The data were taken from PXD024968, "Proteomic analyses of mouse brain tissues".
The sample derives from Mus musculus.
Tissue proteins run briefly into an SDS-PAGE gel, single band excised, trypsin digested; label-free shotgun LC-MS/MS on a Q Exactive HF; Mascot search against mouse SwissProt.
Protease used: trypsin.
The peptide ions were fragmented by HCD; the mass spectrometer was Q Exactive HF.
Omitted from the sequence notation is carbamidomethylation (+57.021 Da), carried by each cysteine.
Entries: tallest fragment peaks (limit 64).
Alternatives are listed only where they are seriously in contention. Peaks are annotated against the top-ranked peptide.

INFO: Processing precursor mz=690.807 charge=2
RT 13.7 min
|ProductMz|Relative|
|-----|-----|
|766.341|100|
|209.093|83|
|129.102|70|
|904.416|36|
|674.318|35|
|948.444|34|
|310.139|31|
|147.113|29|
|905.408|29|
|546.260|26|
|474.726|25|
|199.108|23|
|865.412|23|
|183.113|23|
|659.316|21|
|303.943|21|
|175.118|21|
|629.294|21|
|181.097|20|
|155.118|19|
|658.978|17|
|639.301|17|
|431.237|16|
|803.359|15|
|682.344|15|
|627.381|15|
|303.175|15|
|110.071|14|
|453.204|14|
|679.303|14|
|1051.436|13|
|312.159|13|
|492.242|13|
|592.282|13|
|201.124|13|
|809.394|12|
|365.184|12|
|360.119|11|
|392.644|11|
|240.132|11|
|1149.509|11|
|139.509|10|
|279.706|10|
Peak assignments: 904.416 y(7), 674.318 y(5), 546.260 y(4), 183.113 b(2)-H2O, 175.118 y(1), 431.237 y(3), 803.359 y(6), 303.175 y(2), 1051.436 y(8), 312.159 b(3)-H2O, 201.124 b(2)
Candidates, best first:
1. LSEM(ox)TEQDQQR, probability 0.99
Chemical formula: C53H89N17O24S; Calculated monoisotopic mass: 1379.5987 Da; Species: Mus musculus